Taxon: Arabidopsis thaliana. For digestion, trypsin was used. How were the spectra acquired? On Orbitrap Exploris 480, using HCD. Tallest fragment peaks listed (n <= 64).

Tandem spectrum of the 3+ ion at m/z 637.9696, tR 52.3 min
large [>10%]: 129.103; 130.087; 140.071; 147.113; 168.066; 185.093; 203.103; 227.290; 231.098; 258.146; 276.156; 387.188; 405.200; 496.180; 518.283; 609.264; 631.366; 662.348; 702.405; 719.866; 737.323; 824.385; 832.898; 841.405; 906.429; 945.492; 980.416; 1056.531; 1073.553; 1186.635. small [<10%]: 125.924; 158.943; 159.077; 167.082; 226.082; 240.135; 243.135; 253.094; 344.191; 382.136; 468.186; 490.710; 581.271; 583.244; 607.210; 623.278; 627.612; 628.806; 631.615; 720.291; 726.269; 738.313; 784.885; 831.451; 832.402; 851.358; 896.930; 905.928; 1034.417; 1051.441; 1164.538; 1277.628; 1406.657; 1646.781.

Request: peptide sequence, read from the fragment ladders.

The precursor at m/z 637.9696, charge 3+, has a neutral mass of 1910.887 Da.

y series, reading in from the C-terminus, initial value water plus a proton (19.018):
y1 147.113: +128.095 = K
y2 276.156: +129.043 = E
y3 405.200: +129.044 = E
y4 518.283: +113.083 = L/I
y5 631.366: +113.083 = L/I
y6 702.405: +71.039 = A
y7 831.451: +129.046 = E
y8 945.492: +114.041 = N
y9 1073.553: +128.061 = Q
y10 1186.635: +113.082 = L/I
Intact peptide (MH+) less the final y ion: 725.26 = a gap, left open

We read the b series from the N-terminus, starting from a proton (1.007):
b2 231.098: +230.091 = a gap consistent with E + T, or M + V
b ion 726.269: +495.171 = a gap, left open

These steps get as far as <230.091><495.171>LQNEALLEEK, leaving the gaps open. I and L are not distinguished.

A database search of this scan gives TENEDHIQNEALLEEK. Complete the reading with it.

TE weighs 230.090, for the gap of 230.091.
NEDH weighs 495.171, for the gap of 495.171.
Peptide mass: 1910.886 Da (calculated).

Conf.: 0.99
Peak assignments:
129.10 y_1-H2O
130.09 y_1-NH3
147.11 y_1
203.10 y_3^2
231.10 b_2
243.14 int. LE
253.09 int. DH
258.15 y_2-H2O
276.16 y_2
382.14 int. EDH
387.19 y_3-H2O
405.20 y_3
496.18 int. NEDH
518.28 y_4
631.37 y_5
662.35 y_11^2
702.41 y_6
719.87 y_12^2
726.27 b_6
831.45 y_7
832.40 y_14-H2O^2
832.90 y_14-NH3^2
841.41 y_14^2
896.93 y_15-H2O^2
905.93 y_15^2
906.43 y_15^2 M+1
945.49 y_8
1056.53 y_9-NH3
1073.55 y_9
1186.64 y_10